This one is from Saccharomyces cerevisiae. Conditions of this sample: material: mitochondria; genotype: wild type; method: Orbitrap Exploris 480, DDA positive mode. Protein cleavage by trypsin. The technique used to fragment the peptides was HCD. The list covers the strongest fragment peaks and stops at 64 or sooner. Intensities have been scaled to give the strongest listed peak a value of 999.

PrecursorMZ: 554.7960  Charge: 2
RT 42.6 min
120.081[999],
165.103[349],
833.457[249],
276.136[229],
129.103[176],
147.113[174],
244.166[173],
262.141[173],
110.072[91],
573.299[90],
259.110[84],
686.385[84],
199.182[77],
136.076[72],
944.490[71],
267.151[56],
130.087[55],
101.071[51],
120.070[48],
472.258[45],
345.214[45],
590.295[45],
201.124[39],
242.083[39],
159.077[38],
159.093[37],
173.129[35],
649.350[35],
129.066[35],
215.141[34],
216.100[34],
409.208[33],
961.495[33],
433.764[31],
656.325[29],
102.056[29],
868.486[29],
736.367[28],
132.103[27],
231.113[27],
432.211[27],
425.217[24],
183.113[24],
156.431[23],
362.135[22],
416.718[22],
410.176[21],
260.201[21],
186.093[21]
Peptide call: FQFLNNTPK (prob. 99%)
Modifications: none; Calculated mass: 1107.5713 Da; Cleavages seen: 6 of 8; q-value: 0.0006; Taxon: Saccharomyces cerevisiae
Matched peaks:
101.071 immonium Q
120.081 immonium F
129.103 y1-H2O+
130.087 y1-NH3+
147.113 y1+
216.100 internal NT
244.166 y2+
259.110 b2-NH3+
276.136 b2+
345.214 y3+
472.258 y8-H2O++
573.299 y5+
686.385 y6+
833.457 y7+
944.490 y8-NH3+